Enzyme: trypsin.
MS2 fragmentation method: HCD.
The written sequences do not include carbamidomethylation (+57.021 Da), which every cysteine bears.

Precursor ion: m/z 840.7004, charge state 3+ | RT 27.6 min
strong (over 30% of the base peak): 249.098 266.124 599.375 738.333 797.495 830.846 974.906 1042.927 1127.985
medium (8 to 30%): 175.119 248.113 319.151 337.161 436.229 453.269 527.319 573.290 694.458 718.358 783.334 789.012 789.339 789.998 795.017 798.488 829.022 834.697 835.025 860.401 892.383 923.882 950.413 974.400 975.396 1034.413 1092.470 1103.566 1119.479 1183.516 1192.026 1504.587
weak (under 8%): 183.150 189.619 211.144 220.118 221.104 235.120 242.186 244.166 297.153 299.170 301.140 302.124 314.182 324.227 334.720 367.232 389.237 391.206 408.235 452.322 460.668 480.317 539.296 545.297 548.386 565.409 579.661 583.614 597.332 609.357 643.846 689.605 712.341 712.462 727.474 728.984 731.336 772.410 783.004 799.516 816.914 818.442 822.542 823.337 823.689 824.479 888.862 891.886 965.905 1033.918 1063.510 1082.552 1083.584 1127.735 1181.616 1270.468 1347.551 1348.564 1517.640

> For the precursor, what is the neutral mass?
2519.079 Da, from (m/z − 1.00728) × 3.

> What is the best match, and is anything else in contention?
HQAVHTADRPHCCPDCGQAFR
Confidence: very strong, 99%

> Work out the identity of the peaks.
y(1) = 175.119, int PH = 235.120, b(2)-H2O = 248.113, b(2)-NH3 = 249.098, b(2) = 266.124, int QAV = 299.170, b(3)-H2O = 319.151, b(3) = 337.161, a(4) = 408.235, b(4) = 436.229, a(5) = 545.297, b(5) = 573.290, y(6) = 738.333, y(20) 3+ = 795.017, y(13) 2+ = 830.846, parent-H2O 3+ = 834.697, parent-NH3 3+ = 835.025, b(8) = 860.401, b(15) 2+ = 891.886, b(15) 2+ 13C = 892.383, y(15) 2+ = 923.882, y(8) = 950.413, y(16) 2+ = 974.400, y(16) 2+ 13C = 974.906, y(17)-H2O 2+ = 1033.918, y(17)-NH3 2+ = 1034.413, y(17) 2+ = 1042.927, y(18) 2+ = 1092.470, y(19)-NH3 2+ = 1119.479, y(19) 2+ = 1127.985, y(20)-NH3 2+ = 1183.516, y(20) 2+ = 1192.026, y(10) = 1270.468, y(12) = 1504.587